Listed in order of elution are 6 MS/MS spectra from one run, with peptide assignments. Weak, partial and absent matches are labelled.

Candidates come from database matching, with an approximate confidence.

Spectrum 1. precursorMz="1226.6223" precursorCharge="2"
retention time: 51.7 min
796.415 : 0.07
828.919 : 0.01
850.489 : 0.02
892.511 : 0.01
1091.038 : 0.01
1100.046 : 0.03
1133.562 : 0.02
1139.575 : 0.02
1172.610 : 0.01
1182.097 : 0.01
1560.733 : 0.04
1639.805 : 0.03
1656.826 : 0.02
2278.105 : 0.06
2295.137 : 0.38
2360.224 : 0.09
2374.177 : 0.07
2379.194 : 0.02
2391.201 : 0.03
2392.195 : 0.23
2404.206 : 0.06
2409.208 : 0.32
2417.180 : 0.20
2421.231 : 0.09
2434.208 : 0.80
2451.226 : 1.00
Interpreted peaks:
796.415,y7
1560.733,y14
1100.046,y20++
892.511,b8
1656.826,b15
828.919,b15++
1091.038,b20++
2278.105,b21 +P
1139.575,b21++
1639.805,b15-NH3
Call: RPSPVQARPPSPC[Carbamidomethyl]PEPAPVC[Carbamidomethyl]PR [tentative, 60%]

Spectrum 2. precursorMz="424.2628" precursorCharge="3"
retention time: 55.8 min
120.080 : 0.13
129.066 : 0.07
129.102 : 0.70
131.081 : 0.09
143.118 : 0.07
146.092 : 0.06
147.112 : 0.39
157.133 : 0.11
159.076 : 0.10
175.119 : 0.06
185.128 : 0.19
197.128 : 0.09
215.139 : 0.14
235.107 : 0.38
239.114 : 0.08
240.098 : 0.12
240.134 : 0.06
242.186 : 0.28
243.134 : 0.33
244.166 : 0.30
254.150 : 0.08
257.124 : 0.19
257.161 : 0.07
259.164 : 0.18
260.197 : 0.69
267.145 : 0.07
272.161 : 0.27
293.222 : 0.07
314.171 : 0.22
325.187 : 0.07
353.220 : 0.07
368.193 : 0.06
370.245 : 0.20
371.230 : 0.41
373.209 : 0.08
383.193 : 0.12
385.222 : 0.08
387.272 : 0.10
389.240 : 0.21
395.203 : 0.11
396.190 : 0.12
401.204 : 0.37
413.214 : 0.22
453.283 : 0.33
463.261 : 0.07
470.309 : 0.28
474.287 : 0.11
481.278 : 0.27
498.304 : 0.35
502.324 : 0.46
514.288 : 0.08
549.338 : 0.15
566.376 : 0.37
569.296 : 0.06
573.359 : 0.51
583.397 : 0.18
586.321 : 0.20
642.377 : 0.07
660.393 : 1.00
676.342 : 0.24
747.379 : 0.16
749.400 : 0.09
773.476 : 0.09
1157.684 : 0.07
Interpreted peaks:
147.112,y1 +K
260.197,y2 +L
389.240,y3 +E
502.324,y4 +L
573.359,y5 +A
660.393,y6 +S
773.476,y7 +I
1157.684,y10 +KQQ
242.186,b2 +LK
370.245,b3 +Q
498.304,b4 +Q
129.102,y1-H2O
371.230,y3-H2O
642.377,y6-H2O
353.220,b3-NH3
481.278,b4-NH3
470.309,a4
254.150,internal-ISA-H2O
272.161,internal-ISA
314.171,internal-ALE
385.222,internal-KQQ
401.204,internal-SALE
Call: LKQQISALELK [confident, 99%]
Theoretical neutral mass: 1269.7656 Da | Precursor mass error: +0.7 ppm | Explained intensity: 55% | Cleavages seen: 10 of 10

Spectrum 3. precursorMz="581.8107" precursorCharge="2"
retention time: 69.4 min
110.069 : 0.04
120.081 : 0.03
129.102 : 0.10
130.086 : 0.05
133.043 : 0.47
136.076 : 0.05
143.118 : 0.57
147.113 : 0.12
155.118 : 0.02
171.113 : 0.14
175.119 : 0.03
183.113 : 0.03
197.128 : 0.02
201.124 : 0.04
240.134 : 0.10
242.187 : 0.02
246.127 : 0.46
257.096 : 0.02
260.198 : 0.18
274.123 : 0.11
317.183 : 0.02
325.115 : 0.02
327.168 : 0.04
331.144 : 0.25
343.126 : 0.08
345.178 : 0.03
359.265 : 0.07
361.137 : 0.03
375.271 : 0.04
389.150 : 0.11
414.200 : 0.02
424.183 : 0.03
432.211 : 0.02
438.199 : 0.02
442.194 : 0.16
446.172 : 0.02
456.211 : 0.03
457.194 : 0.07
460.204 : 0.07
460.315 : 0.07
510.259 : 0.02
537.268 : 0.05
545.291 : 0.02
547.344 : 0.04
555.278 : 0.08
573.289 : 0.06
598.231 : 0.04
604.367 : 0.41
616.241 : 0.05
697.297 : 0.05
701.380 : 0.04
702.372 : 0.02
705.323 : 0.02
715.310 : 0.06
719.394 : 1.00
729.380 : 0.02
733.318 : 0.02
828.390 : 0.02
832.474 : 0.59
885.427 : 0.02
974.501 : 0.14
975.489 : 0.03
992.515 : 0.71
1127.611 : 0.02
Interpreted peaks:
147.113,y1 +K
260.198,y2 +L
359.265,y3 +V
460.315,y4 +T
547.344,y5 +S
604.367,y6 +G
719.394,y7 +D
832.474,y8 +L
992.515,y9 +C[Carbamidomethyl]
171.113,b2 +GI
331.144,b3 +C[Carbamidomethyl]
129.102,y1-H2O
130.086,y1-NH3
242.187,y2-H2O
701.380,y7-H2O
702.372,y7-NH3
974.501,y9-H2O
975.489,y9-NH3
143.118,a2
183.113,internal-TV-H2O
201.124,internal-TV
246.127,internal-IC[Carbamidomethyl]-CO
274.123,internal-IC[Carbamidomethyl]
345.178,internal-GSTV
361.137,internal-DGST
389.150,internal-C[Carbamidomethyl]LD
446.172,internal-C[Carbamidomethyl]LDG
133.043,Imm-C(cam)
Call: GIC[Carbamidomethyl]LDGSTVLK [confident, 99%]
Theoretical neutral mass: 1161.6064 Da | Precursor mass error: +0.4 ppm | Explained intensity: 80% | Cleavages seen: 9 of 10

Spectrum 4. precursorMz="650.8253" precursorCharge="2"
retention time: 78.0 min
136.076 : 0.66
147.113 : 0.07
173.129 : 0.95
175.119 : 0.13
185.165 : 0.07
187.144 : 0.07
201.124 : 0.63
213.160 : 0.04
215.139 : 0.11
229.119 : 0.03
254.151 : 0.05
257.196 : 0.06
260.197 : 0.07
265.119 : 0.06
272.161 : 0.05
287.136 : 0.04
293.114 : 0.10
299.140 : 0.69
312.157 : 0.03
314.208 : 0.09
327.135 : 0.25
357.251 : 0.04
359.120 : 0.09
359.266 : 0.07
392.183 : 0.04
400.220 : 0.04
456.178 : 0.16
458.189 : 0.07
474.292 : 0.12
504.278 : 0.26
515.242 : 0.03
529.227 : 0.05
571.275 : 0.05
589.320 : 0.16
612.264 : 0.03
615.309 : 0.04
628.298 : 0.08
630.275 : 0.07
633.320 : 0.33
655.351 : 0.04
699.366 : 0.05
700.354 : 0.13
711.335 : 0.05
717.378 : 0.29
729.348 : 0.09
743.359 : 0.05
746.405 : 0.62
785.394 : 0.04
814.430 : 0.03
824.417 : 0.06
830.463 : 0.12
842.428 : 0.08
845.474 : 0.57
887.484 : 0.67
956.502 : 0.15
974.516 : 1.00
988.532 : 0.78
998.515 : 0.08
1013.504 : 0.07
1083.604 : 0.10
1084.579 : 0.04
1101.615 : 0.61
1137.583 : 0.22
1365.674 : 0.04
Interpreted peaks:
175.119,y1 +R
504.278,y4 +SIE
633.320,y5 +E
746.405,y6 +L
845.474,y7 +V
974.516,y8 +E
1137.583,y9 +Y
327.135,b2 +YY
456.178,b3 +E
287.136,y2-NH3
400.220,y3-NH3
615.309,y5-H2O
956.502,y8-H2O
299.140,a2
185.165,internal-VL-CO
213.160,internal-VL
229.119,internal-EV
265.119,internal-YE-CO
293.114,internal-YE
392.183,internal-YEV
136.076,Imm-Y
Call: YYEVLESIER [confident, 99%]
Theoretical neutral mass: 1299.6347 Da | Precursor mass error: +1.0 ppm | Explained intensity: 46% | Cleavages seen: 7 of 9
Probable second peptide in the scan: TVLTGIQDDVLK, 2+, precursor 651.37. Ions: y1 147.113, b2 201.124, y2 260.197, b3 314.208, y3 359.266, y4 474.292, y5 589.320, y6 717.378, y7 830.463, y8 887.484, y9 988.532, y10 1101.615

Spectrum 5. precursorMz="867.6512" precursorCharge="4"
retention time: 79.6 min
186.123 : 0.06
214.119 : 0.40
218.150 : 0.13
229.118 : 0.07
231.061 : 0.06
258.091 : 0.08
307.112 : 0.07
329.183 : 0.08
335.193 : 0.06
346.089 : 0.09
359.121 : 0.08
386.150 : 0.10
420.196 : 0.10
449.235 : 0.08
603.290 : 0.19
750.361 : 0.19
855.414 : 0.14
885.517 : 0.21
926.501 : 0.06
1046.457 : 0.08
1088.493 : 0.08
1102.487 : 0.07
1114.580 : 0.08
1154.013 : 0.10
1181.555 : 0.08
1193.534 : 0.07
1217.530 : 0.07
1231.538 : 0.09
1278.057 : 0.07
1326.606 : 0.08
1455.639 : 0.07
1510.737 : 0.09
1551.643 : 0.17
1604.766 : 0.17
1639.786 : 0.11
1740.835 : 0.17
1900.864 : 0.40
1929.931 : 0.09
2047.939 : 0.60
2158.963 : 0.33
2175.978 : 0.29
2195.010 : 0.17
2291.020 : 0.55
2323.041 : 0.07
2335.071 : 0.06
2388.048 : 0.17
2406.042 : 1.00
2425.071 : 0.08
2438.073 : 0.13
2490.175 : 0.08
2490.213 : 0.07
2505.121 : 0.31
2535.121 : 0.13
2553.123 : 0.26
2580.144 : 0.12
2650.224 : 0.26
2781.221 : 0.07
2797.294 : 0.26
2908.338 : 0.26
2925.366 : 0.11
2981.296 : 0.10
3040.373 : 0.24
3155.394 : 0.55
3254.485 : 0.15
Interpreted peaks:
218.150,y2 +AK
603.290,y5 +PC[Carbamidomethyl]Q
750.361,y6 +F
1604.766,y13
1929.931,y16 +PLD
2490.175,y21
2650.224,y22 +C[Carbamidomethyl]
2797.294,y23 +F
2925.366,y24 +Q
3040.373,y25 +D
3155.394,y26 +D
3254.485,y27 +V
214.119,b3 +GGV
329.183,y3-NH3
2908.338,y24-NH3
186.123,a3
359.121,internal-DDQ
386.150,internal-PC[Carbamidomethyl]Q
Call: GGVVDDQFC[Carbamidomethyl]TESSRPLDVIRPC[Carbamidomethyl]NDFPC[Carbamidomethyl]QAK [fairly confident, 90%]
Theoretical neutral mass: 3466.5704 Da | Precursor mass error: +1.5 ppm | Explained intensity: 31% | Cleavages seen: 12 of 29

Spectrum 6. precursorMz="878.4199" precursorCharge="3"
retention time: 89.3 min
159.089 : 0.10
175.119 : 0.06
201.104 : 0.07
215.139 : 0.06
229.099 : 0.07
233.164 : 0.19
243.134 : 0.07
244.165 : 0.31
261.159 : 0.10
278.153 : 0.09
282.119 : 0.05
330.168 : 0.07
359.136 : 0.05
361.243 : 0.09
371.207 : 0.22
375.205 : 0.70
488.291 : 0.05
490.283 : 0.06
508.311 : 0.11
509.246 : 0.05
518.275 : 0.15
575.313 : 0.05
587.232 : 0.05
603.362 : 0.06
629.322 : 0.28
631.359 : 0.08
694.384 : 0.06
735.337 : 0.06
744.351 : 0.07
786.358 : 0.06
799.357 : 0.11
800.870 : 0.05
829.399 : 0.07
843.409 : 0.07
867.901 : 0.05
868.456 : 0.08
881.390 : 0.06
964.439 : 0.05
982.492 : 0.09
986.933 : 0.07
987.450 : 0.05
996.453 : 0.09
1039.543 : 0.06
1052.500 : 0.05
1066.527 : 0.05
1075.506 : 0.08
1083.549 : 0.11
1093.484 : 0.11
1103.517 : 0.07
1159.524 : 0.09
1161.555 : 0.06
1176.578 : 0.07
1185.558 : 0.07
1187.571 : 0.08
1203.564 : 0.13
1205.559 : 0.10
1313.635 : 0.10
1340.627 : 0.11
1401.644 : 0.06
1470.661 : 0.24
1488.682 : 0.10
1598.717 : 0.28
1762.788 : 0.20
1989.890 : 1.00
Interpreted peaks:
278.153,y2 +MK
964.439,y8
1093.484,y9 +E
261.159,b2 +LF
375.205,b3 +N
488.291,b4 +I
575.313,b5 +S
868.456,b8 +GHV
982.492,b9 +N
1083.549,b10 +T
1340.627,b12 +PC[Carbamidomethyl]
1066.527,b10-NH3
233.164,a2
282.119,internal-SGH
359.136,internal-TPC[Carbamidomethyl]
Call: LFNISGHVNTPC[Carbamidomethyl]TVEEEMSIPMK [confident, 99%]
Theoretical neutral mass: 2632.2335 Da | Precursor mass error: +1.6 ppm | Explained intensity: 25% | Cleavages seen: 11 of 22

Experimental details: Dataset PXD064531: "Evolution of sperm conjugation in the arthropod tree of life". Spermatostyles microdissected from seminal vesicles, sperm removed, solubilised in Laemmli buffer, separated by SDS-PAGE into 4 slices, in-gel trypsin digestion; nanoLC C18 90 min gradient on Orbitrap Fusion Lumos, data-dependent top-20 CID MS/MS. The sample: organism: Cuerna striata; material: spermatostyles (pooled from several males); extract: SDS-PAGE gel slice, in-gel tryptic digest; fraction: gel slice 2. Protease used: trypsin. Instrument of acquisition: Orbitrap Fusion Lumos.